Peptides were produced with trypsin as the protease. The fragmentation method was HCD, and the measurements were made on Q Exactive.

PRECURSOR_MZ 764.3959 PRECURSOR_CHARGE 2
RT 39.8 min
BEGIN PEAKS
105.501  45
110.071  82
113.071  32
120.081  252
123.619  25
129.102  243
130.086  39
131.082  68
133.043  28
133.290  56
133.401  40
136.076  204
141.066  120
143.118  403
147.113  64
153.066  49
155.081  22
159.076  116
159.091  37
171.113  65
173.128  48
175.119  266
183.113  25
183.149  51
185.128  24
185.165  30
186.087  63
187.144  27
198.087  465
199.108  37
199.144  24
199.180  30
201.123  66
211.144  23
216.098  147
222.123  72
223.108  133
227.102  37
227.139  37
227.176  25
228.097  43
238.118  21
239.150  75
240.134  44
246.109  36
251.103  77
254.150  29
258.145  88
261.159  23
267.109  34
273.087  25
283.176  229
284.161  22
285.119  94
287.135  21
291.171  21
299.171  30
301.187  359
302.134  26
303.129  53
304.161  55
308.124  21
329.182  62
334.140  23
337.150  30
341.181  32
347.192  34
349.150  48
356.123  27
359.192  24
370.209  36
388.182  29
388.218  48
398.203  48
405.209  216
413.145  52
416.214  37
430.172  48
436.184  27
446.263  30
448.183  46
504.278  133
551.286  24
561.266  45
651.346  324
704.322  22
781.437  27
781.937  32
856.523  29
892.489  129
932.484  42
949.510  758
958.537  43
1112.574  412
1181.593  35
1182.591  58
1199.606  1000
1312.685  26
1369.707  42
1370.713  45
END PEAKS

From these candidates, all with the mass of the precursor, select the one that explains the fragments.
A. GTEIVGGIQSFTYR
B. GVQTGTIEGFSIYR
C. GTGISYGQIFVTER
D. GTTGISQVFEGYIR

It's C: GTGISYGQIFVTER. Series b and y, matched ions: 3 for A, 1 for B, 15 for C and 3 for D.

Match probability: 99%
Identified fragments: 175.119 [y_1], 304.161 [y_2], 405.209 [y_3], 504.278 [y_4], 651.346 [y_5], 892.489 [y_7], 949.510 [y_8], 1112.574 [y_9], 1199.606 [y_10], 1312.685 [y_11], 1369.707 [y_12], 159.076 [b_2], 216.098 [b_3], 329.182 [b_4], 416.214 [b_5], 287.135 [y_2-17], 388.182 [y_3-17], 932.484 [y_8-17], 1181.593 [y_10-18], 141.066 [b_2-18], 198.087 [b_3-18], 398.203 [b_5-18], 561.266 [b_6-18], 131.082 [a_2], 301.187 [a_4], 388.218 [a_5], 143.118 [GI-28 internal], 171.113 [GI internal], 173.128 [IS-28 internal], 183.113 [IS-18 internal], 186.087 [GQ internal], 201.123 [IS internal], 223.108 [SY-28 internal], 240.134 [GIS-18 internal], 251.103 [SY internal], 258.145 [GIS internal], 261.159 [IF internal], 299.171 [GQI internal], 308.124 [SYG internal], 349.150 [YGQ internal], 359.192 [TGIS internal], 436.184 [SYGQ internal], 120.081 [immonium F], 136.076 [immonium Y], 1370.713 [y_12 iso1]